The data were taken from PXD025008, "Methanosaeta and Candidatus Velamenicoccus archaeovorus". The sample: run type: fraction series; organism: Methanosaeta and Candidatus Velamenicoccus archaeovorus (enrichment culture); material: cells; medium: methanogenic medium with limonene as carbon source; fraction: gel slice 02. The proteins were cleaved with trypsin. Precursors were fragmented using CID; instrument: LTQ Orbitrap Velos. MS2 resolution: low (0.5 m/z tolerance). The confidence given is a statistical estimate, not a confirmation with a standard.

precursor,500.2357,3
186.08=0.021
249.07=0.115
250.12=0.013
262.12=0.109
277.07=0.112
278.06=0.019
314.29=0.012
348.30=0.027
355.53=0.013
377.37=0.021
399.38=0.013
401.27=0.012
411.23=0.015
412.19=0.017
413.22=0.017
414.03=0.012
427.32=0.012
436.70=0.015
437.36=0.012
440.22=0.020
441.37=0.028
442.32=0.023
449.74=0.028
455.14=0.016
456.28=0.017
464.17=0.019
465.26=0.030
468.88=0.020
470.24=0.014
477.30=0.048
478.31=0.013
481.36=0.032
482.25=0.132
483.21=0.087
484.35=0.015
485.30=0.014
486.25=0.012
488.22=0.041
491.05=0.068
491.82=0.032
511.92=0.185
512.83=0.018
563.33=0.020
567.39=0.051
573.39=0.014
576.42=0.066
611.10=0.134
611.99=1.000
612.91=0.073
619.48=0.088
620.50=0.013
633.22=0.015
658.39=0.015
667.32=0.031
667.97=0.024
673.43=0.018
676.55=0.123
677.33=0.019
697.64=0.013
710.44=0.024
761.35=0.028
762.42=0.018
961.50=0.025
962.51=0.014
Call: FEAEPSKFWDSR
Match probability: 99%
Calculated monoisotopic mass: 1497.6888 Da | Intensity explained: 61% | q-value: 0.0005 | Observed mass: 1497.685 Da
Interpreted peaks:
a2	249.07
y2	262.12
b2	277.07
b3	348.30
y3	377.37
b4	477.30
b4 M+1	478.31
y8²⁺	511.92
y4	563.33
y9-H2O²⁺	567.39
y9²⁺	576.42
y10²⁺	611.99
b10²⁺	619.48
y11-H2O²⁺	667.32
y11²⁺	676.55
y5	710.44